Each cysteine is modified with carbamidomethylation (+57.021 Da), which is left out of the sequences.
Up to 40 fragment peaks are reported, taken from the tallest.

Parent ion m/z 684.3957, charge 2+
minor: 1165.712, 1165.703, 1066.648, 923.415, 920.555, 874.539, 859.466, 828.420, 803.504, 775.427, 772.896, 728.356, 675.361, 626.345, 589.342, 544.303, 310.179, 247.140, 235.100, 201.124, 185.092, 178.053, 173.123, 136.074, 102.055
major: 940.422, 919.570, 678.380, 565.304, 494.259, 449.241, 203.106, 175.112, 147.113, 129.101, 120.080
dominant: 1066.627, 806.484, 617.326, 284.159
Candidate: TTVFIKLAPSYK, probability 0.99
Chemical formula: C66H106N14O17
Monoisotopic mass: 1366.7860 Da
Error: -6.7 ppm
Backbone bonds with an ion: 9 of 11
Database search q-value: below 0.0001
Order not fixed by the main ion series: P9-S10
Interpreted peaks: y1 147.11; y2 310.18; y4 494.26; y5 565.30; y6 678.38; y7 806.48; y8 919.57; y9 1066.63; y10 1165.70; b2 203.11; b4 449.24; b7 803.50; b8 874.54; y1-H2O 129.10; b2-H2O 185.09; b3-H2O 284.16; b5-H2O 544.30; int. TV 201.12; immonium F 120.08; immonium Y 136.07

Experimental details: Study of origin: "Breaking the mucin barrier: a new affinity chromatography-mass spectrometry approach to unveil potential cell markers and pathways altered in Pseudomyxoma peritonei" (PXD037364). Organisms in this study: Homo sapiens and Trypanosoma cruzi cruzi. The enzyme used for digestion was trypsin. Mass spectrometer used: TripleTOF 6600.